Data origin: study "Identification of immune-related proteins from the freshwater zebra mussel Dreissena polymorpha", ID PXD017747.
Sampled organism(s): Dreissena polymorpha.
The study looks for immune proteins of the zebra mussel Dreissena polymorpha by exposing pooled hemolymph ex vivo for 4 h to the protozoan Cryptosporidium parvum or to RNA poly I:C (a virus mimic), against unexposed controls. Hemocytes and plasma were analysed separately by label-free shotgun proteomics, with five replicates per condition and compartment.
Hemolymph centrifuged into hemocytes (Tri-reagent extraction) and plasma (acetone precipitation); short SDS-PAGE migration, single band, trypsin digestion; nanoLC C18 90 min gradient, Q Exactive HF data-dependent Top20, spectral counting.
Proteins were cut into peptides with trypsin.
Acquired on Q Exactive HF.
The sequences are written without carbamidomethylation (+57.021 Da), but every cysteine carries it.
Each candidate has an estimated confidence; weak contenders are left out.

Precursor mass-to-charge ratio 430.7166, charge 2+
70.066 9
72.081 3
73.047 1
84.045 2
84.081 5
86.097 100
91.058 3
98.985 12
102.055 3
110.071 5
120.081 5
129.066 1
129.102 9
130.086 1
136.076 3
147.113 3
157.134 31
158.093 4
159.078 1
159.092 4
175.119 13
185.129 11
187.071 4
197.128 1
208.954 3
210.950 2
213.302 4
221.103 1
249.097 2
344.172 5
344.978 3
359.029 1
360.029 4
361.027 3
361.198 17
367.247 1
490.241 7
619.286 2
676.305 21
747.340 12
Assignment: LAGEEWR
Certainty: 0.99
PTMs: none; Molecular formula: C38H57N11O12; Monoisotopic mass: 859.4188 Da; Precursor mass error: -0.2 ppm; Matched intensity: 74%; Precursor neutral mass: 859.419 Da; Order not shown by the fragments: none
Interpreted peaks:
86.097  imm L/I
157.134  a2
676.305  y5
361.198  y2
175.119  y1
747.340  y6
185.129  b2
490.241  y3
344.172  y2-NH3
159.092  imm W
187.071  internal-GE
158.093  y1-NH3
102.055  imm E
619.286  y4
84.045  imm E-H2O
129.066  internal-AG
159.078  internal-GE-CO